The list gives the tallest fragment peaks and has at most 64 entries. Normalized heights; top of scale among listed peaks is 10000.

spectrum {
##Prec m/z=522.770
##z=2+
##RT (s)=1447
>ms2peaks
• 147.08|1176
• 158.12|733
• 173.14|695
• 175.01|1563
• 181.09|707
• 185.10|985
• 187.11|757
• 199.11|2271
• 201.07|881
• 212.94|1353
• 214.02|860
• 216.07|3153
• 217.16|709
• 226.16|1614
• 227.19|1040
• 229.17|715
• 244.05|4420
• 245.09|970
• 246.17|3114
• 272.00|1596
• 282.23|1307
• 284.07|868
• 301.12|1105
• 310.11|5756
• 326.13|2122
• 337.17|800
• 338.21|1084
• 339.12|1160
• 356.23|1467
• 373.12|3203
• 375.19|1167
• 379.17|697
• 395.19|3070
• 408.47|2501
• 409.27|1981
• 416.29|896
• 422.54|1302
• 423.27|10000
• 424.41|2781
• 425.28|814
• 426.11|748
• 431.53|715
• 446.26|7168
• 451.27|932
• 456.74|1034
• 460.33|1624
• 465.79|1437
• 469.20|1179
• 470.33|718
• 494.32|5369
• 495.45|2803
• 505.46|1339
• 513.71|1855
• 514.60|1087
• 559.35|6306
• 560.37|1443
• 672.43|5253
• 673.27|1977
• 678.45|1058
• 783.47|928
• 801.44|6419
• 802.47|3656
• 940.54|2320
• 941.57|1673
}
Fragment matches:
175.01,y1
246.17,y2
375.19,y3
446.26,y4
559.35,y5
672.43,y6
801.44,y7
465.79,y8^2
244.05,b2
373.12,b3
158.12,y1-NH3
229.17,y2-NH3
783.47,y7-H2O
226.16,b2-H2O
469.20,b4-NH3
216.07,a2
513.71,precursor-H2O^2
560.37,y5 M+1
673.27,y6 M+1
802.47,y7 M+1
Proposed peptides:
  NEELLAEAR 0.99
Modifications: none
Elemental formula: C43H73N13O17
Bonds covered: 8 of 8
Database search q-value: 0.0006
From protein: Dystrophin-related protein 2 (Drp2, Q05AA6)
Protein positions: 832-840
Protein's organism: Mus musculus
Neutral mass: 1043.525 Da
Order taken from the database: none

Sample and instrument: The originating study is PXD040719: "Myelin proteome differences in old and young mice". The sample comes from Mus musculus. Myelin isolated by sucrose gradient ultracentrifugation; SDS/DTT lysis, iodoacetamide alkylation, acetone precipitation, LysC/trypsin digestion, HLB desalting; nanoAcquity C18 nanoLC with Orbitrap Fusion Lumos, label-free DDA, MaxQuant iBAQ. Conditions of this sample: strain: C57BL/6J; material: sciatic nerve myelin fraction (pooled nerves); extract: myelin isolated by sucrose gradient ultracentrifugation. Cleaved with trypsin. Fragmentation was carried out by HCD, with Orbitrap Fusion Lumos as the instrument. The fragment scans are low resolution (about ±0.5 m/z).